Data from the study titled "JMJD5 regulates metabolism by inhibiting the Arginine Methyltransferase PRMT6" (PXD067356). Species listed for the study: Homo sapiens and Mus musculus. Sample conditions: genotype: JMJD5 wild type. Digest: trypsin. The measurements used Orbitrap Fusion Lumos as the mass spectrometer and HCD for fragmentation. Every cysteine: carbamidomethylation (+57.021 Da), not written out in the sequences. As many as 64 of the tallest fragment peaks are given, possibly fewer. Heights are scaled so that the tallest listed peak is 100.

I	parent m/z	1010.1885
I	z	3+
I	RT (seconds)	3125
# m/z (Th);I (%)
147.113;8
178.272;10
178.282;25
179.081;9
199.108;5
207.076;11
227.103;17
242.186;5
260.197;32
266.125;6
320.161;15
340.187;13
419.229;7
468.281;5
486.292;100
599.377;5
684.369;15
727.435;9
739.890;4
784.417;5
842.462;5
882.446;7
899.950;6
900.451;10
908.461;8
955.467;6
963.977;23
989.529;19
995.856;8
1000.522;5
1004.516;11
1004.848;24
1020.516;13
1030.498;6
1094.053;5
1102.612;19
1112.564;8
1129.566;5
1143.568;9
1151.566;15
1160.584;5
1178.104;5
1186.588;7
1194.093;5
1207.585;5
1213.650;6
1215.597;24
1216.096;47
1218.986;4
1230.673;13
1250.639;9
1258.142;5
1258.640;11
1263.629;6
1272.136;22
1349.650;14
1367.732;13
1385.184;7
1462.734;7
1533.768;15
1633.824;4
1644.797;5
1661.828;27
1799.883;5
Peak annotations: 147.113 is y1 +K | 260.197 is y2 +L | 486.292 is y4 +PE | 599.377 is y5 +I | 727.435 is y6 +Q | 842.462 is y7 +D | 989.529 is y8 +F | 1102.612 is y9 +L | 1230.673 is y10 +Q | 1367.732 is y11 +H | 684.369 is y11(2+) | 207.076 is b1 +[Carbamyl]-Y | 320.161 is b2 +I | 419.229 is b3 +V | 1030.498 is b8 | 1129.566 is b9 +V | 1186.588 is b10 +G | 1349.650 is b11 +Y | 1462.734 is b12 +L | 1533.768 is b13 +A | 1661.828 is b14 +Q | 899.950 is b15(2+) +H | 963.977 is b16(2+) +Q | 1020.516 is b17(2+) +L | 1094.053 is b18(2+) +F | 1151.566 is b19(2+) +D | 1215.597 is b20(2+) +Q | 1272.136 is b21(2+) +I | 1385.184 is b23(2+) +PE | 242.186 is y2-18 | 468.281 is y4-18 | 1213.650 is y10-17 | 739.890 is y12-17(2+) | 1644.797 is b14-17 | 955.467 is b16-17(2+) | 1263.629 is b21-17(2+) | 179.081 is a1 | 1633.824 is a14 | 1004.516 is precursor-17(3+) | 199.108 is int(EP-28) | 227.103 is int(EP) | 266.125 is int(QH) | 340.187 is int(IPE) | 900.451 is b15(2+) 13C | 1004.848 is precursor-17(3+) 13C | 1216.096 is b20(2+) 13C
Candidate peptides:
1. [Carbamyl]-YIVNEPRDVGYLAQHQLFDQIPELK (favoured)
Precursor neutral mass: 3027.544 Da